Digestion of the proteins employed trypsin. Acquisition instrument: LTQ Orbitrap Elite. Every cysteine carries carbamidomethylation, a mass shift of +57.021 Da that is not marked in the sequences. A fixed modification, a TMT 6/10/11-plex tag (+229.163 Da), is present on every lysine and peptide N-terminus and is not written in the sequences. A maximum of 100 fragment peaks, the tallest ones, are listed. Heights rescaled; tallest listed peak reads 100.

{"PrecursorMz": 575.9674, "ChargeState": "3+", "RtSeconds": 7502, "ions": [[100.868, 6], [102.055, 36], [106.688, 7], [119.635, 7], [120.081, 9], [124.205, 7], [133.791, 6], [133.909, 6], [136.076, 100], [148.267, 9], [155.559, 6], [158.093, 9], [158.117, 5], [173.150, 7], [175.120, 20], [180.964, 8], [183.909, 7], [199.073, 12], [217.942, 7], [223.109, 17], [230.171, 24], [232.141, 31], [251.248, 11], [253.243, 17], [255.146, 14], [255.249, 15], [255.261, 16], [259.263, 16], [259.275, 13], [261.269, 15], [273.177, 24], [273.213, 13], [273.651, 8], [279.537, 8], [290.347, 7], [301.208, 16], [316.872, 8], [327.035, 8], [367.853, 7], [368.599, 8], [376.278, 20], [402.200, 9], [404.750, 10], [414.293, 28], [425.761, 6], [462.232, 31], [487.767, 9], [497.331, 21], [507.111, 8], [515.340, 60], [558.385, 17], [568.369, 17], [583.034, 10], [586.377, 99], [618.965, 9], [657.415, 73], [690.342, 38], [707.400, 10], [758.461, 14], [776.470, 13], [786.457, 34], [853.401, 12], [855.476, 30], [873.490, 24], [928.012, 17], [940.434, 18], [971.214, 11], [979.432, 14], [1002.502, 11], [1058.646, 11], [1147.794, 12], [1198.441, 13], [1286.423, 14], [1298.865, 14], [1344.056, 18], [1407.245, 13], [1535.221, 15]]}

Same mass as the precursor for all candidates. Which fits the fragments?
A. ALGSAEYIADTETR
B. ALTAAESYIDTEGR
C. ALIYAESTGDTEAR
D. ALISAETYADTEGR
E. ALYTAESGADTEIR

B - ALTAAESYIDTEGR. Looking at matched b and y ions, we get 3 for A, 13 for B, 3 for C, 5 for D and 3 for E.

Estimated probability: 99%
Labelled peaks: 175.120 [y1], 232.141 [y2], 462.232 [y4], 690.342 [y6], 853.401 [y7], 940.434 [y8], 301.208 [b1], 414.293 [b2], 515.340 [b3], 586.377 [b4], 657.415 [b5], 786.457 [b6], 873.490 [b7], 158.093 [y1-17], 223.109 [y4-17(2+)], 497.331 [b3-18], 568.369 [b4-18], 855.476 [b7-18], 273.213 [a1], 558.385 [a4], 758.461 [a6], 102.055 [Imm-E], 136.076 [Imm-Y], 230.171 [tag ion]